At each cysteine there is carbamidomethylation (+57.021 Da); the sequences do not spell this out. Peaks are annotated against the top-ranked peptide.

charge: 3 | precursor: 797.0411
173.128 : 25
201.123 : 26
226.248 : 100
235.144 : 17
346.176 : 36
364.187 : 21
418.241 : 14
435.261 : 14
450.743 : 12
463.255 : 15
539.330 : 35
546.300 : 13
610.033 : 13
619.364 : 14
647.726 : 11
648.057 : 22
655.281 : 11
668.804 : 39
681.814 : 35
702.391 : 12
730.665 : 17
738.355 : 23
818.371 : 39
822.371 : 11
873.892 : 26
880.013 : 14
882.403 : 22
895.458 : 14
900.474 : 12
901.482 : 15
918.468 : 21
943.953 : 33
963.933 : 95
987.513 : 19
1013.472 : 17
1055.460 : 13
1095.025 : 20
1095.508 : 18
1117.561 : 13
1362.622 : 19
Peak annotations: y4 (418.24), y5 (546.30), y12 (1362.62), y12++ (681.81), y13++ (738.36), y14++ (818.37), y15++ (882.40), y16++ (963.93), y17++ (1013.47), b2 (201.12), b3 (364.19), b4 (463.26), y15-NH3++ (873.89), b3-H2O (346.18), a2 (173.13), a4 (435.26)
Assignment: LSYVYQCIGCDSFHLQSVGR, probability 90%
Precursor mass error: +1.0 ppm
Share of listed intensity explained: 47%
Bond coverage: 9 of 19
Observed mass: 2388.101 Da
Order taken from the database: L1-S2, G9-L15, S17-R20

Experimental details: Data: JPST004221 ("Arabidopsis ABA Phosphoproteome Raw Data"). This sample is of Arabidopsis thaliana origin. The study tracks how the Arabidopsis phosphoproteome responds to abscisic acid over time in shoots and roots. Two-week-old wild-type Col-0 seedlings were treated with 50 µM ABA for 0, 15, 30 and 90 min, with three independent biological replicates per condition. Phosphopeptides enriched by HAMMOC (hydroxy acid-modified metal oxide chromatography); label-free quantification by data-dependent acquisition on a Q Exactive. Sample details: strain: Col-0; genotype: wild type; material: shoot; treatment: abscisic acid (ABA); dose: 50 µM; time: 90 min; extract: phosphopeptide enrichment (HAMMOC). The proteins underwent trypsin digestion. MS/MS on Q Exactive, fragmentation by HCD.